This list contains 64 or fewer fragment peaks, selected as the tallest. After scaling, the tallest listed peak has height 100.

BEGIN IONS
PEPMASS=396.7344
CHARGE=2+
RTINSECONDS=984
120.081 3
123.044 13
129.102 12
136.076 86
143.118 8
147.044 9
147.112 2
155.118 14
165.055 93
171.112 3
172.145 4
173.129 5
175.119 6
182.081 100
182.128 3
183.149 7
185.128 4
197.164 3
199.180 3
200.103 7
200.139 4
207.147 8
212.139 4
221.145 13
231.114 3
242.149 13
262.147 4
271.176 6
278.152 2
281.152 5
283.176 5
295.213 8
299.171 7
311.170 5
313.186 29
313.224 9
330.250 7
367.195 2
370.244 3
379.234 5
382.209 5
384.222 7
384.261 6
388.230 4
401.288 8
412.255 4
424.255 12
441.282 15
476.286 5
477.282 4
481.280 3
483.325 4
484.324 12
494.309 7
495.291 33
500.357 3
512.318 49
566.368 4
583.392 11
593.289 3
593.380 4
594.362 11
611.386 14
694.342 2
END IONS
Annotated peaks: {"136.076": "imm. Y", "143.118": "int. AV-28", "171.112": "int. AV", "172.145": "a(2)", "182.081": "y(1)", "182.128": "b(2)-18", "185.128": "int. AL", "200.103": "int. QA", "200.139": "b(2)", "212.139": "b(4)-18^2", "221.145": "b(4)^2", "242.149": "int. LQ", "281.152": "y(2)", "295.213": "b(3)-18", "299.171": "int. QAV", "313.186": "int. ALQ", "313.224": "b(3)", "384.222": "int. ALQA", "412.255": "int. LQAV", "424.255": "b(4)-17", "441.282": "b(4)", "484.324": "a(5)", "494.309": "b(5)-18", "495.291": "b(5)-17", "512.318": "b(5)", "583.392": "a(6)", "593.380": "b(6)-18", "594.362": "b(6)-17", "611.386": "b(6)"}
Potential peptides:
* KALQAVY (high, 95%)
Theoretical neutral mass: 791.4541 Da; From protein: Complement factor B (CFB, P00751); Observed mass: 791.454 Da; Termini: one end was not made by the enzyme; Residues whose order the peaks leave open: K1-A2

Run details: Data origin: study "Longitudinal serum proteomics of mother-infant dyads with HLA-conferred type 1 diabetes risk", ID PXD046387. The sample comes from Homo sapiens. Recorded for this sample: material: serum; clinical group: HLA-conferred type 1 diabetes risk; time: time of delivery. The digest was prepared with trypsin. Fragmentation was carried out by HCD, with Q Exactive HF as the instrument.